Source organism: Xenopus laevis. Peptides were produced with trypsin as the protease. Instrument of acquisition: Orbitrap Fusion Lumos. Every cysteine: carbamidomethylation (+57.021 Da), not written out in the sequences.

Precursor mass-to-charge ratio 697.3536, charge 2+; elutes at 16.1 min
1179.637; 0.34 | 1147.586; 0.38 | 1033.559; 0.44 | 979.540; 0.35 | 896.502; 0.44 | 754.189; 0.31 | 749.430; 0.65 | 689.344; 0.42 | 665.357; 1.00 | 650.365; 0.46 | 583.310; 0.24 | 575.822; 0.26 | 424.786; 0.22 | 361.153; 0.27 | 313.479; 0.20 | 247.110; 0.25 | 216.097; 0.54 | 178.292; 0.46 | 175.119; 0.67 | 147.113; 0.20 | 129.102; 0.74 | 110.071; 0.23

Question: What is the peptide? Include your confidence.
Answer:
1. M[+15.9949]VNHFVAEFKR 99%

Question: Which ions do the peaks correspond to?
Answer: 110.071 -> H immonium, 175.119 -> y1, 247.110 -> b2, 361.153 -> b3, 650.365 -> y5, 665.357 -> parent-CH4SO^2, 749.430 -> y6, 896.502 -> y7, 1033.559 -> y8, 1147.586 -> y9

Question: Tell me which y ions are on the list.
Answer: y1, y5, y6, y7, y8 and y9.

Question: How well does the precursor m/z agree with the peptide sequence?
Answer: The m/z calculates to 697.3559, so the error is -3.3 ppm.